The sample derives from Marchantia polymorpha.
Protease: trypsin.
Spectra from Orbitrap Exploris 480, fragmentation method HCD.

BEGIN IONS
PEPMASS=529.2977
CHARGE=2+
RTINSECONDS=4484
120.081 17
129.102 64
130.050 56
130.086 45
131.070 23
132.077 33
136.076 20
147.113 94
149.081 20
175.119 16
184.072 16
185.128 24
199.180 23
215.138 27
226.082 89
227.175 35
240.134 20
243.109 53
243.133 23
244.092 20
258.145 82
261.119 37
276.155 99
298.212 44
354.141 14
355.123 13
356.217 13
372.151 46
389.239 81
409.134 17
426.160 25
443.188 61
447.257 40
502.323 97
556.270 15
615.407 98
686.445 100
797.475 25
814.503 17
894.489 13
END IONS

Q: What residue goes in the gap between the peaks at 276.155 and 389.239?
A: The two peaks differ by 113.084; this matches leucine or isoleucine (L/I), residue mass 113.084.

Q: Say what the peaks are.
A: {"y1 +K": 147.113, "y2 +E": 276.155, "y3 +I": 389.239, "y4 +L": 502.323, "y5 +L": 615.407, "y6 +A": 686.445, "y7 +Q": 814.503, "b1 +[Acetyl]-S": 130.050, "b2 +N": 244.092, "b3 +Q": 372.151, "b4 +A": 443.188, "b5 +L": 556.270, "y1-18": 129.102, "y1-17": 130.086, "y2-18": 258.145, "y7-17": 797.475, "b2-18": 226.082, "b3-18": 354.141, "b3-17": 355.123, "b4-17": 426.160, "int. AL": 185.128, "int. LL-28": 199.180, "int. IE-28": 215.138, "int. LL": 227.175, "int. NQ": 243.109, "int. IE": 243.133, "int. ALL": 298.212, "int. LIE": 356.217}

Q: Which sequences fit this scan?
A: [Acetyl]-SNQALLIEK
Estimated confidence: very strong